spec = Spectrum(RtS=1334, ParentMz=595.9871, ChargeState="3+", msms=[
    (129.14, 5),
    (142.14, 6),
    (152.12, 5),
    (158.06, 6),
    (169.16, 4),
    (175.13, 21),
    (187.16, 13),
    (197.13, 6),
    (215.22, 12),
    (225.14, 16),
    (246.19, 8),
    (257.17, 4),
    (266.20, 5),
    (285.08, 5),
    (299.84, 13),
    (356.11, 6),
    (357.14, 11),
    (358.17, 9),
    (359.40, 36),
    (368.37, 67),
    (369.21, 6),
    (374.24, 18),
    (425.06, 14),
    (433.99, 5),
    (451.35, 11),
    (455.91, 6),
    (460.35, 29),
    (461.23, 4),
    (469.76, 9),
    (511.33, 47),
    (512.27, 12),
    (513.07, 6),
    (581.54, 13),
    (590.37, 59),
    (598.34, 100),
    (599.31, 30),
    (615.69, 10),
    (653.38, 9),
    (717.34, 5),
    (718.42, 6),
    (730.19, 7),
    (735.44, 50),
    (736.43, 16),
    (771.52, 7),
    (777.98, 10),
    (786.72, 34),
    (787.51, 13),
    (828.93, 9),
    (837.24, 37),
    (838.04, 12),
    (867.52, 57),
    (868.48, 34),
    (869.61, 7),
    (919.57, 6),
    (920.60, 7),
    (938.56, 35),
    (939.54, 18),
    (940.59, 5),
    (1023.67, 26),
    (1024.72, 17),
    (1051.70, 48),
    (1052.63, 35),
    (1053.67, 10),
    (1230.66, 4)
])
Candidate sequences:
1. LTNARPVDALHSHQAR [confident, 99%]
Elemental formula: C75H124N28O23 | Calculated mass: 1784.9394 Da | Precursor error: +0.0 ppm | Explained intensity: 76% | Protein match: Transcriptional regulatory protein (MSMEG_4242, A0R031) | Position in protein: 108-123 | Species: Mycolicibacterium smegmatis | Residues the ladder does not order: N3-R5, V7-D8
Labelled peaks:
598.34	y5
368.37	y6(2+)
590.37	parent-H2O(3+)
867.52	b8
735.44	y6
1051.70	b10
511.33	y4
837.24	y15(2+)
1052.63	b10 isotope
938.56	b9
868.48	b8 isotope
786.72	y14(2+)
599.31	y5 isotope
460.35	y8(2+)
175.13	y1
374.24	y3
939.54	b9 isotope
736.43	y6 isotope
187.16	a2
299.84	y5(2+)
215.22	b2
512.27	y4 isotope
451.35	y8-H2O(2+)
357.14	y3-NH3
615.69	y11(2+)
469.76	b9(2+)
653.38	b6
246.19	y2
920.60	b9-H2O
919.57	y8
197.13	b2-H2O
158.06	y1-NH3
718.42	y6-NH3
717.34	y6-H2O
1230.66	y11

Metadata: The sample was prepared from Mycolicibacterium smegmatis. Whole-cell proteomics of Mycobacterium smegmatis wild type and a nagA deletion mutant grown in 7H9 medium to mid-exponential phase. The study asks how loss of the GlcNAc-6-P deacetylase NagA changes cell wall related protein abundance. Enzyme: trypsin. The experiment used Orbitrap Fusion as its mass spectrometer. The fragment scans are low resolution (about ±0.5 m/z).